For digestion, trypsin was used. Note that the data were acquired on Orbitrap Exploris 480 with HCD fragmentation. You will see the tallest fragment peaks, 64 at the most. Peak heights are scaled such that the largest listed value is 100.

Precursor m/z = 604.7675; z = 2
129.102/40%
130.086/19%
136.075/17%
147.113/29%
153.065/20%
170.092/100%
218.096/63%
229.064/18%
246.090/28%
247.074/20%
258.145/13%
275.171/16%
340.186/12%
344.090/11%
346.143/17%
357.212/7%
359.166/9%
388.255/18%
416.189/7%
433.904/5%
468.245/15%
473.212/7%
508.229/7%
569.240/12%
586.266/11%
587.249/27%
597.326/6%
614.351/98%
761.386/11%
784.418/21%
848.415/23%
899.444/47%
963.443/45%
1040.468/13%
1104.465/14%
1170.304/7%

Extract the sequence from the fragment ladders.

Precursor m/z 604.7675 at 2+ works out to 1207.520 Da neutral mass.

Stepping through the y ions from the C-terminus, beginning from water plus a proton (19.018):
y1 147.113: +128.095 = K
y2 275.171: +128.058 = Q
y3 388.255: +113.084 = L/I
y5 614.351: +226.096 = possibly E + P
y6 761.386: +147.035 = M(+15.99)
y7 848.415: +87.029 = S
y8 963.443: +115.028 = D
MH+ exceeds the last y ion by 245.08, corresponding to possibly M + N

Sequence with mass gaps: (245.08 Da)DSM[Oxidation](226.096 Da)LQK. L stands for leucine or isoleucine, which have the same mass.

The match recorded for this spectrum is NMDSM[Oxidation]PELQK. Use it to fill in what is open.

Gap 245.08 -> NM (245.083)
Gap 226.096 -> PE (226.095)
Calculated mass 1207.521 Da; observed 1207.520 Da.

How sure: very high, 99%
Fragment ions:
129.10	y1-H2O
130.09	y1-NH3
147.11	y1
218.10	a2
229.06	b2-NH3
246.09	b2
247.07	int(MD)
258.15	y2-NH3
275.17	y2
340.19	int(PEL)
344.09	b3-NH3
388.26	y3
468.25	int(PELQ)
597.33	y5-NH3
614.35	y5
761.39	y6
784.42	y7-CH4SO
848.42	y7
899.44	y8-CH4SO
963.44	y8